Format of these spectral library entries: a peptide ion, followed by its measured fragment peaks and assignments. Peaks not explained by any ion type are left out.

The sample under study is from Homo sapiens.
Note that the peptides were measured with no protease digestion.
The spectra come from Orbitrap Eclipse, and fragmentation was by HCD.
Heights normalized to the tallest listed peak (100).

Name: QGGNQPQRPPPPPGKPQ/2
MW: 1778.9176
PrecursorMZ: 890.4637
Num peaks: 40
130.048 7 y1-17
147.075 21 y1
186.122 5 GK internal
195.113 6 PP internal
225.097 7 b3-18
226.117 14 y2-18
244.128 100 y2
283.176 11 PGK internal
339.144 6 b4-18
340.124 7 b4-17
357.148 11 b4
372.225 5 y3
380.229 32 PPGK internal
382.222 8 PQR internal
425.199 7 b8-17^2+
467.207 6 b5-18
468.188 16 b5-17
477.283 22 PPPGK internal
482.237 6 b9^2+
526.301 7 y5
530.770 13 b10^2+
579.292 13 b11^2+
623.346 14 y6
720.398 13 y7
759.893 7 b15-18^2+
760.380 9 b15-17^2+
768.911 7 b15^2+
817.445 13 y8
817.927 6 y16-17^2+
849.400 14 b8-17
866.427 24 b8
881.463 11 p-18^2+
881.958 32 p-17^2+
914.523 13 y9
1053.576 9 y10-17
1129.582 8 a11
1157.591 9 b11
1254.648 6 b12
1295.728 13 y12
1536.792 40 b15
ID confidence: near certain, 99%